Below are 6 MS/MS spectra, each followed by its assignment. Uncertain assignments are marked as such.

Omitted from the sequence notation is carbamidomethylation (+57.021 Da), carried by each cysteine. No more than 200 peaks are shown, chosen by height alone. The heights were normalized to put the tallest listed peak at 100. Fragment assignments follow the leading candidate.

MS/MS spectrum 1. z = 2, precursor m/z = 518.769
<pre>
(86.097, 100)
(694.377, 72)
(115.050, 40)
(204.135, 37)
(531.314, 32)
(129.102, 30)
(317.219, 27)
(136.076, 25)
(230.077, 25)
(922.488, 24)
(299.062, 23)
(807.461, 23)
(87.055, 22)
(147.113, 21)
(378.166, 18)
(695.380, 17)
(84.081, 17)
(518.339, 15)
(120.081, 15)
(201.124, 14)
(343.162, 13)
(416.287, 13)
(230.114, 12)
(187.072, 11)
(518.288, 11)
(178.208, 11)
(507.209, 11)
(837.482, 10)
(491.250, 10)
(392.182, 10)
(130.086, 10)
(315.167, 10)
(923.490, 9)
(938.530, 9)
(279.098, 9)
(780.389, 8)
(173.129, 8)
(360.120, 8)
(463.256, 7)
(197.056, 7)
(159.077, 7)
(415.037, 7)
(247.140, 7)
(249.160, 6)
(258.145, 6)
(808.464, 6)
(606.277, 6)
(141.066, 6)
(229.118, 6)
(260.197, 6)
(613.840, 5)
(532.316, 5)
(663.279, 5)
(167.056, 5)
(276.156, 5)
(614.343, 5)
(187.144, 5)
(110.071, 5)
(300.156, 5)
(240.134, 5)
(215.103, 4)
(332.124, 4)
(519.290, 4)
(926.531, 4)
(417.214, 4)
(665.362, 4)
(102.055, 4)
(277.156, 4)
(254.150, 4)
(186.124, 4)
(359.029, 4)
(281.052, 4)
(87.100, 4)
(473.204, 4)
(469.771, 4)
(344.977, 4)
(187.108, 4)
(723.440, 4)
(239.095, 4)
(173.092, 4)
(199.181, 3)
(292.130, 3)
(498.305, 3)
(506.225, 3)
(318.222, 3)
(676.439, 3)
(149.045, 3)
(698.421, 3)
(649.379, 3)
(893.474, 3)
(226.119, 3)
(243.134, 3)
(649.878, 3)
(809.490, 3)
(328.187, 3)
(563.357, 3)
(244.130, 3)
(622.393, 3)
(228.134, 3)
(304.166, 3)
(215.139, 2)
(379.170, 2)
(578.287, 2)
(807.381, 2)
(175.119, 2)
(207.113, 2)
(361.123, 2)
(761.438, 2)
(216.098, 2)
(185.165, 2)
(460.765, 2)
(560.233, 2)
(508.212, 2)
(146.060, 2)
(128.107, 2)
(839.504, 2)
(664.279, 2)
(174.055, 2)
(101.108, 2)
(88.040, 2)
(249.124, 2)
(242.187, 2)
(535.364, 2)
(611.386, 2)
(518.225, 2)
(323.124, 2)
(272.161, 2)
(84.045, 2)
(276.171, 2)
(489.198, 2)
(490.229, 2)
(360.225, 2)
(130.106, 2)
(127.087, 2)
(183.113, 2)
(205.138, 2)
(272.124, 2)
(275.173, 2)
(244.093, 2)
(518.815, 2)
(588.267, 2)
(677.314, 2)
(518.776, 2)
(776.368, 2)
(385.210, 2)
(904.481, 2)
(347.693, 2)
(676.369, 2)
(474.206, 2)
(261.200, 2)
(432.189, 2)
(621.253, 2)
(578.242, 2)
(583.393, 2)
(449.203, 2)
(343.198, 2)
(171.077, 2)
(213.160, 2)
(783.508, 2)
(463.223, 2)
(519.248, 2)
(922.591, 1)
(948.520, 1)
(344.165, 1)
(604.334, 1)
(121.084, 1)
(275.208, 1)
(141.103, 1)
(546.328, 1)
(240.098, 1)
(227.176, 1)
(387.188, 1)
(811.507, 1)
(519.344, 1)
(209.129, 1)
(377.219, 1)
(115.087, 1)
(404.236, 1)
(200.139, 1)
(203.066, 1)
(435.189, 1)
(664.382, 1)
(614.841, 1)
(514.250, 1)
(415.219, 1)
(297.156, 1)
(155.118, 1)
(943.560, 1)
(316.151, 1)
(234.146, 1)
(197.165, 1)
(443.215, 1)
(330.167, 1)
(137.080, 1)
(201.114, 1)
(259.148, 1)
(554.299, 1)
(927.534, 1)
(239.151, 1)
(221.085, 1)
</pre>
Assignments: 86.097 -> imm(L/I), 694.377 -> y(6), 204.135 -> y(2), 531.314 -> y(5), 129.102 -> y(1)-H2O, 317.219 -> y(3), 136.076 -> imm(Y), 922.488 -> y(8), 807.461 -> y(7), 147.113 -> y(1), 378.166 -> internal YDV, 695.380 -> y(6) M+1, 84.081 -> imm(K-NH3), 416.287 -> y(4), 507.209 -> internal DLYD, 491.250 -> internal LYDV, 392.182 -> internal DLY, 130.086 -> y(1)-NH3, 923.490 -> y(8) M+1, 808.464 -> y(7) M+1, 532.316 -> y(5) M+1, 186.124 -> y(2)-H2O, 87.100 -> imm(L/I) M+1, 187.108 -> y(2)-NH3, 318.222 -> y(3) M+1, 328.187 -> internal DVI, 379.170 -> internal YDV M+1, 508.212 -> internal DLYD M+1, 101.108 -> imm(K), 88.040 -> imm(D), 130.106 -> y(1)-H2O M+1, 205.138 -> y(2) M+1, 385.210 -> internal DVIG, 904.481 -> y(8)-H2O, 347.693 -> y(6)^2+, 676.369 -> y(6)-H2O, 404.236 -> y(7)^2+, 137.080 -> imm(Y) M+1
Shortlist:
1. [Acetyl]-ADLYDVIGK isolated at M+1 (confidence 90%)

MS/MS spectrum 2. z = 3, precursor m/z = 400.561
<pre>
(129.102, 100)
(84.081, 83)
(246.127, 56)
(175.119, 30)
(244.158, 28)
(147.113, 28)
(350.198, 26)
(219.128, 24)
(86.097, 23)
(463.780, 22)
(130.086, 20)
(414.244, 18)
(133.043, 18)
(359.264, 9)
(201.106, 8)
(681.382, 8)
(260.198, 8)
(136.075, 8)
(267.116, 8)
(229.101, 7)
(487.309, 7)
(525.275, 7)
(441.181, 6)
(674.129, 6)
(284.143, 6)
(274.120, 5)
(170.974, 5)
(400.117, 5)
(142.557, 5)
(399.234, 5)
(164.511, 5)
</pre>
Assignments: 84.081 -> imm(K-NH3), 246.127 -> a(2), 175.119 -> y(1), 244.158 -> y(4)^2+, 350.198 -> y(6)^2+, 86.097 -> imm(L/I), 463.780 -> y(8)^2+, 414.244 -> y(7)^2+, 133.043 -> a(1), 681.382 -> y(6)-H2O, 487.309 -> y(4), 525.275 -> internal PDGVR, 274.120 -> b(2)
Shortlist:
1. CIVKPDGVRR (confidence 99%)

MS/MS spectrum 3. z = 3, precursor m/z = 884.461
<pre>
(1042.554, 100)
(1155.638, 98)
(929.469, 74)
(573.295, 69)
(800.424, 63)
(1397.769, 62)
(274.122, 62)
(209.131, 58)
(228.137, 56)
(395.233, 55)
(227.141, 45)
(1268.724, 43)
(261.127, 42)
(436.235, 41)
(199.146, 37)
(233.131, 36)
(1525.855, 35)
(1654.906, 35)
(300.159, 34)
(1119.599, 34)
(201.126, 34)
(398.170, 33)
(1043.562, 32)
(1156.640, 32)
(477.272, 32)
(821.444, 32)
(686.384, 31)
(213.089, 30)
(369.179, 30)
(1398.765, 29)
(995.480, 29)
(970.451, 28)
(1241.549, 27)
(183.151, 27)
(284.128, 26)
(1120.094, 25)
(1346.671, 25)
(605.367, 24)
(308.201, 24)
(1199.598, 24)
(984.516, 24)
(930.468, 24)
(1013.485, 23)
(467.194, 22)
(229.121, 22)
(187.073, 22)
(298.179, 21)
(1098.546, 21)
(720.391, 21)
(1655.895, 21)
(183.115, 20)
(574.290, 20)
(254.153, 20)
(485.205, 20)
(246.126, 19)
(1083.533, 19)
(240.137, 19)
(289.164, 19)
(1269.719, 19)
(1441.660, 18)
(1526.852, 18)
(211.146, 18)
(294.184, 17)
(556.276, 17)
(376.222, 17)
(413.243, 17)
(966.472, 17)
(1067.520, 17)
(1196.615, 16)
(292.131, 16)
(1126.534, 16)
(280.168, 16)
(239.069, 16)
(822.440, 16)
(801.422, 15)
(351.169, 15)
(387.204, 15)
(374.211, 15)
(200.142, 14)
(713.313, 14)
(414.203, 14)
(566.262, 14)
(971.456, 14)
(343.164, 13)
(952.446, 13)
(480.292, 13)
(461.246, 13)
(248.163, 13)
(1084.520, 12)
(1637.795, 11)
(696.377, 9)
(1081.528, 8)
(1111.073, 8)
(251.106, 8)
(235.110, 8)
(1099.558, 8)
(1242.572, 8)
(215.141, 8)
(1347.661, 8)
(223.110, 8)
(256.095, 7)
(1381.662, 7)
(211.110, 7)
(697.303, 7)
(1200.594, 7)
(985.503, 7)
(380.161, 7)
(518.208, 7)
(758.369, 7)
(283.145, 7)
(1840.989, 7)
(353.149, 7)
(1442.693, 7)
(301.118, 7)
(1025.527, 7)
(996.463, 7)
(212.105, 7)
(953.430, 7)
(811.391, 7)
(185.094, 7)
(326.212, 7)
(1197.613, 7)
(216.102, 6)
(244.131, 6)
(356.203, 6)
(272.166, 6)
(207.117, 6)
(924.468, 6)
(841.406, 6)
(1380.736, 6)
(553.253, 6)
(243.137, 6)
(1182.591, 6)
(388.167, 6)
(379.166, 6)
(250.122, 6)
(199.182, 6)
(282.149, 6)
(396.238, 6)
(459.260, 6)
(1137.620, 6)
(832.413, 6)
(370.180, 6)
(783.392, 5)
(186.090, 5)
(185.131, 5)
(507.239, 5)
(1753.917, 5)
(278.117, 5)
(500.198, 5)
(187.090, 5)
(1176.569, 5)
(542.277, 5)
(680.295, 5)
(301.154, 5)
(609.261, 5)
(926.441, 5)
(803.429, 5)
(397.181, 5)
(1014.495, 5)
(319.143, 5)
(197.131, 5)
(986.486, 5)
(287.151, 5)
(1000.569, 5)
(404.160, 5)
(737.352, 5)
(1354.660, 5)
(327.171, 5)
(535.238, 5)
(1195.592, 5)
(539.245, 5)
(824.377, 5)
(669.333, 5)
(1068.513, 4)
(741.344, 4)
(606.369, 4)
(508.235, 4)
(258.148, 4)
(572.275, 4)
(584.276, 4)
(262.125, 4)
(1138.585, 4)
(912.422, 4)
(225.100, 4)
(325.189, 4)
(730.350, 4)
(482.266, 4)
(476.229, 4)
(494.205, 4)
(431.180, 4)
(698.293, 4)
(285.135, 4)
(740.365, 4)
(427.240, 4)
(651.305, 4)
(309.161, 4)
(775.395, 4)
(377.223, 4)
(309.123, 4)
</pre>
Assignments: 1042.554 -> y(8), 1155.638 -> y(9), 929.469 -> y(7), 573.295 -> y(4), 800.424 -> y(6), 1397.769 -> y(11), 1268.724 -> y(10), 436.235 -> y(3), 1525.855 -> y(12), 1654.906 -> y(13), 300.159 -> b(3), 1119.599 -> y(19)^2+, 398.170 -> internal NPN[Deamidated]A, 1043.562 -> y(8) M+1, 1156.640 -> y(9) M+1, 686.384 -> y(5), 1398.765 -> y(11) M+1, 284.128 -> internal PN[Deamidated]A, 1120.094 -> y(19)^2+ M+1, 930.468 -> y(7) M+1, 187.073 -> b(2), 1655.895 -> y(13) M+1, 574.290 -> y(4) M+1, 485.205 -> internal PN[Deamidated]ANS, 289.164 -> y(2), 1269.719 -> y(10) M+1, 1526.852 -> y(12) M+1, 822.440 -> y(21)^3+, 801.422 -> y(6) M+1, 414.203 -> b(4), 343.164 -> internal DLN, 1111.073 -> y(19)-NH3^2+, 283.145 -> internal NSV-H2O, 301.118 -> internal N[Deamidated]AN, 1025.527 -> y(8)-NH3, 272.166 -> a(3), 1380.736 -> y(11)-NH3, 282.149 -> b(3)-H2O, 1137.620 -> y(9)-H2O, 783.392 -> y(6)-NH3, 680.295 -> b(7)-NH3, 301.154 -> internal NSV, 609.261 -> b(6)-NH3, 287.151 -> y(4)^2+, 584.276 -> internal PN[Deamidated]ANSV, 325.189 -> internal LNP, 285.135 -> internal PN[Deamidated]A M+1, 740.365 -> b(14)-NH3^2+
Shortlist:
1. ADLNPN[Deamidated]ANSVEKEIILENLHFNR (confidence 60%)
2. ADLNPNAN[Deamidated]SVEKEIILENLHFNR (confidence 30%)
3. ADLNPNANSVEKEIILENLHFNR isolated at M+1 (confidence 5%)

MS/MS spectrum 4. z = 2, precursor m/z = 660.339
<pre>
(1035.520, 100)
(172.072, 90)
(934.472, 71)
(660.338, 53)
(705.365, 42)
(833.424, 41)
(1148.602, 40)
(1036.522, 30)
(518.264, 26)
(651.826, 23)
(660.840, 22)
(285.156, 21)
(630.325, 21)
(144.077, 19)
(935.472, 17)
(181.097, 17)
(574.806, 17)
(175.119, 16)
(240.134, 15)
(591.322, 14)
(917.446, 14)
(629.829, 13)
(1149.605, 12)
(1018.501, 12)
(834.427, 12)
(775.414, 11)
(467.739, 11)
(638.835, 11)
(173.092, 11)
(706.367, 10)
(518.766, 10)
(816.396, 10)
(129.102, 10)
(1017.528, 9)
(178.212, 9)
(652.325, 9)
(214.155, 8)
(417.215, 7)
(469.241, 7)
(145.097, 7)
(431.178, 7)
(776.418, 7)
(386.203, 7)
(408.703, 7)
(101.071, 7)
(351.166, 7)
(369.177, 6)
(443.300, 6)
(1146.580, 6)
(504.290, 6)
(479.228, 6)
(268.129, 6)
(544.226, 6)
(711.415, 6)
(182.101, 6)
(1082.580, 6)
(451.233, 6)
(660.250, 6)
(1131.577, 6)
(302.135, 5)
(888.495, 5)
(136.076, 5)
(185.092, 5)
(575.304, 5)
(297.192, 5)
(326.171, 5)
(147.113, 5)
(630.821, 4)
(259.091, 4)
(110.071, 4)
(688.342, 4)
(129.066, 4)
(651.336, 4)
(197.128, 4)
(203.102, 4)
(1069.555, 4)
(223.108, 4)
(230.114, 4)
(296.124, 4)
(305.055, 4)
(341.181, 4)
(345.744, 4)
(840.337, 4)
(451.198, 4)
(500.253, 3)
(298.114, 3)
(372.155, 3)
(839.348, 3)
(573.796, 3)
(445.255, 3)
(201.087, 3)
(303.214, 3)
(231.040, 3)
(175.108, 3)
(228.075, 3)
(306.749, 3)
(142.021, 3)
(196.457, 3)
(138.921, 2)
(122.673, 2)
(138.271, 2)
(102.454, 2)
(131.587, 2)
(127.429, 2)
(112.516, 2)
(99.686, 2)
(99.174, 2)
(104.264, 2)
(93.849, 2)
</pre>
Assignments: 1035.520 -> y(9), 934.472 -> y(8), 705.365 -> y(6), 833.424 -> y(7), 1148.602 -> y(10), 1036.522 -> y(9) M+1, 518.264 -> y(9)^2+, 935.472 -> y(8) M+1, 574.806 -> y(10)^2+, 175.119 -> y(1), 591.322 -> y(5), 917.446 -> y(8)-NH3, 1149.605 -> y(10) M+1, 1018.501 -> y(9)-NH3, 834.427 -> y(7) M+1, 467.739 -> y(8)^2+, 706.367 -> y(6) M+1, 518.766 -> y(9)^2+ M+1, 816.396 -> y(7)-NH3, 417.215 -> y(7)^2+, 408.703 -> y(7)-NH3^2+, 101.071 -> imm(Q), 504.290 -> y(4), 1131.577 -> y(10)-NH3, 185.092 -> internal TT-H2O, 575.304 -> y(10)^2+ M+1, 688.342 -> y(6)-NH3, 203.102 -> internal TT, 230.114 -> internal TQ, 303.214 -> y(2), 175.108 -> internal TT-CO
Shortlist:
1. [Acetyl]-QITTQNSSNKR isolated at M+1 (confidence 98%)

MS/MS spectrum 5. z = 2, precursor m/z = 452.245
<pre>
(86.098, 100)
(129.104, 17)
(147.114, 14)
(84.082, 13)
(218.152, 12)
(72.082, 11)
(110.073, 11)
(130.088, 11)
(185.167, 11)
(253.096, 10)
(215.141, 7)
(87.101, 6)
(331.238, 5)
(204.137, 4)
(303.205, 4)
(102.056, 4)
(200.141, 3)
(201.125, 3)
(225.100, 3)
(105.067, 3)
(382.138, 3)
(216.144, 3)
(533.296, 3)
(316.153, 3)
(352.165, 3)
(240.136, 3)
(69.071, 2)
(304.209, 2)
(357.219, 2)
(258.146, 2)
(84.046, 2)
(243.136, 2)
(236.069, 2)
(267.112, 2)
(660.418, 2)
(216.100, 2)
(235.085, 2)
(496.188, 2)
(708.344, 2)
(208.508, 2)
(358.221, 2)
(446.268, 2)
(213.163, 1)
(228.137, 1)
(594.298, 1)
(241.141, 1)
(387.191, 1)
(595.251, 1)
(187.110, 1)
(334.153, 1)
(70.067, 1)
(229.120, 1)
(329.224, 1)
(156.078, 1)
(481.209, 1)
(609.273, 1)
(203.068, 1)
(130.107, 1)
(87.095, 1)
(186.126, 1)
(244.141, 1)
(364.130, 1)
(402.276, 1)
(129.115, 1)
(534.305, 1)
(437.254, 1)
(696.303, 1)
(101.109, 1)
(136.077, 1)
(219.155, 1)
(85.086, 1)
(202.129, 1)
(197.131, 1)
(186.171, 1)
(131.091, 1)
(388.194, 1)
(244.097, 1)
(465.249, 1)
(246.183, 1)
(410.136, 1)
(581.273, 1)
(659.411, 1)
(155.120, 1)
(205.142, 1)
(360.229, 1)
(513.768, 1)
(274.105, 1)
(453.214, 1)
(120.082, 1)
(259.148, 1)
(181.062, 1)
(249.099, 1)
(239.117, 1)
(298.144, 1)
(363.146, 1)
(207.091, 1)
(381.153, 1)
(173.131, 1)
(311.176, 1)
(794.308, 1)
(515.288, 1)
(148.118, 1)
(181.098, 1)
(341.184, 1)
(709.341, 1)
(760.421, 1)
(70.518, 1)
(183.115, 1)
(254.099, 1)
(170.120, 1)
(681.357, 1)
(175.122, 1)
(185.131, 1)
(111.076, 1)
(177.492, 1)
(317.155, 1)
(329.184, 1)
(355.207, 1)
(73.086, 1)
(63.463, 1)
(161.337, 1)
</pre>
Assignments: 86.098 -> imm(L/I), 129.104 -> y(1)-H2O, 147.114 -> y(1), 84.082 -> imm(K-NH3), 218.152 -> y(2), 130.088 -> y(1)-NH3, 215.141 -> a(2), 87.101 -> imm(L/I) M+1, 331.238 -> y(3), 102.056 -> a(1), 200.141 -> y(2)-H2O, 201.125 -> y(2)-NH3, 533.296 -> y(5), 316.153 -> internal N[Deamidated]SL, 258.146 -> y(5)-H2O^2+, 84.046 -> imm(E-H2O), 243.136 -> b(2), 216.100 -> internal QN[Deamidated]-CO, 387.191 -> internal N[Deamidated]SLA, 203.068 -> internal N[Deamidated]S, 130.107 -> y(1)-H2O M+1, 244.141 -> b(2) M+1, 534.305 -> y(5) M+1, 101.109 -> imm(K), 219.155 -> y(2) M+1, 85.086 -> imm(K-NH3) M+1, 202.129 -> y(2)-NH3 M+1, 131.091 -> y(1)-NH3 M+1, 388.194 -> internal N[Deamidated]SLA M+1, 244.097 -> internal QN[Deamidated], 298.144 -> internal N[Deamidated]SL-H2O, 515.288 -> y(5)-H2O, 148.118 -> y(1) M+1, 185.131 -> internal LA, 317.155 -> internal N[Deamidated]SL M+1
Shortlist:
1. EIQN[Deamidated]SLAK (confidence 95%)

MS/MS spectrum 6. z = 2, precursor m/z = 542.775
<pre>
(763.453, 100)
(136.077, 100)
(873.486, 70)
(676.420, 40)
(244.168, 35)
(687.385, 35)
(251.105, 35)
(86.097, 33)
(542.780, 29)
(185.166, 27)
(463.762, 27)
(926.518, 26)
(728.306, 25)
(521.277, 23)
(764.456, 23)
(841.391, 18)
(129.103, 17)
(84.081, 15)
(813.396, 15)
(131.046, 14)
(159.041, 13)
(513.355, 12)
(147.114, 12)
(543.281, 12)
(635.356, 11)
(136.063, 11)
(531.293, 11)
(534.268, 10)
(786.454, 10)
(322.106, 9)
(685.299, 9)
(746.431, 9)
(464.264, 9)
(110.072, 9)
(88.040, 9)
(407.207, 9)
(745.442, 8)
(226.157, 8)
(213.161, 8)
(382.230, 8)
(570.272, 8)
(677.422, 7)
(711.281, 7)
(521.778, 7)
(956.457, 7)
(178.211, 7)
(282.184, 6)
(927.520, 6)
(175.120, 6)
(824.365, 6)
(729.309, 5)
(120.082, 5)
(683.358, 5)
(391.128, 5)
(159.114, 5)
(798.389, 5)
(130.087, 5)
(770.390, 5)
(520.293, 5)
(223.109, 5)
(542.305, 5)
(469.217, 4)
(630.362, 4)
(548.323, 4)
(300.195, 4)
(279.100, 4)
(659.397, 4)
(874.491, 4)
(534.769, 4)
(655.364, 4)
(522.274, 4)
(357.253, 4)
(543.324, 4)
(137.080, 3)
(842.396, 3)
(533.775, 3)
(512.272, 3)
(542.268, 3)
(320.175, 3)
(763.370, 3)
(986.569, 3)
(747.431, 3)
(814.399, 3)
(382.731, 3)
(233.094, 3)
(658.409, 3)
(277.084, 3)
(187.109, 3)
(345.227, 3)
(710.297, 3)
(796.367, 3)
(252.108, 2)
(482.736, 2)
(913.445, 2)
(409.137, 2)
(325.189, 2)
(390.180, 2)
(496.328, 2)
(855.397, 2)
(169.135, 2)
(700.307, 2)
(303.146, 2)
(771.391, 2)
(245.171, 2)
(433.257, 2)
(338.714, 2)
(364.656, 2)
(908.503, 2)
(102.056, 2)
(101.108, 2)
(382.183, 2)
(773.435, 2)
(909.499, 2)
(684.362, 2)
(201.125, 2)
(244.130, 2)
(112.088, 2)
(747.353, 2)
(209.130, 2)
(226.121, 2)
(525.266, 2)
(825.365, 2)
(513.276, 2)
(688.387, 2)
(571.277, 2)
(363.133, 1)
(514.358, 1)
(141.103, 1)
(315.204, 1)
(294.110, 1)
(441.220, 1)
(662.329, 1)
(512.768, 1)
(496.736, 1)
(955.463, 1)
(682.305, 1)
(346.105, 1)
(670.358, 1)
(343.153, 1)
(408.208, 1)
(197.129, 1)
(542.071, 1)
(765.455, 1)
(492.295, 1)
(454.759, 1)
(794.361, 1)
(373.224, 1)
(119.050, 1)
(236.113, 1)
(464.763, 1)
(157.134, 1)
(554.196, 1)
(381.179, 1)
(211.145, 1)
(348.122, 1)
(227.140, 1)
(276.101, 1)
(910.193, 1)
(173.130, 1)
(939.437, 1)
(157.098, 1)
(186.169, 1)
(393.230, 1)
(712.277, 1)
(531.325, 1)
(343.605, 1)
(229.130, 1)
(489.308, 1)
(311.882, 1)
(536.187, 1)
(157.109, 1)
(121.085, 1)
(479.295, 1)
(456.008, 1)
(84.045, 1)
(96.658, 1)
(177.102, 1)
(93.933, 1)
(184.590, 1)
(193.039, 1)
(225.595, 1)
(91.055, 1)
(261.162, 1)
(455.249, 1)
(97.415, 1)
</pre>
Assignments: 763.453 -> y(6), 136.077 -> imm(Y), 676.420 -> y(5), 244.168 -> y(2), 251.105 -> internal YS, 86.097 -> imm(L/I), 463.762 -> y(7)^2+, 926.518 -> y(7), 764.456 -> y(6) M+1, 129.103 -> y(1)-H2O, 84.081 -> imm(K-NH3), 513.355 -> y(4), 147.114 -> y(1), 746.431 -> y(6)-NH3, 464.264 -> y(7)^2+ M+1, 88.040 -> imm(D), 407.207 -> internal SYR, 745.442 -> y(6)-H2O, 226.157 -> y(2)-H2O, 382.230 -> y(6)^2+, 570.272 -> internal YSYR, 677.422 -> y(5) M+1, 927.520 -> y(7) M+1, 130.087 -> y(1)-NH3, 520.293 -> internal SYRL, 223.109 -> internal YS-CO, 659.397 -> y(5)-NH3, 357.253 -> y(3), 137.080 -> imm(Y) M+1, 320.175 -> internal YR, 747.431 -> y(6)-NH3 M+1, 382.731 -> y(6)^2+ M+1, 233.094 -> internal YS-H2O, 252.108 -> internal YS M+1, 496.328 -> y(4)-NH3, 245.171 -> y(2) M+1, 433.257 -> internal YRL, 338.714 -> y(5)^2+, 908.503 -> y(7)-H2O, 101.108 -> imm(K), 909.499 -> y(7)-H2O M+1, 112.088 -> imm(R-NH3), 571.277 -> internal YSYR M+1, 514.358 -> y(4) M+1, 408.208 -> internal SYR M+1, 765.455 -> y(6) M+2, 454.759 -> y(7)-H2O^2+, 373.224 -> y(6)-H2O^2+, 464.763 -> y(7)^2+ M+2, 211.145 -> internal LP, 227.140 -> y(2)-NH3, 455.249 -> y(7)-NH3^2+
Shortlist:
1. [Acetyl]-DYSYRLPK isolated at M+1 (confidence 90%)

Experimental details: The sample material stems from Borreliella burgdorferi.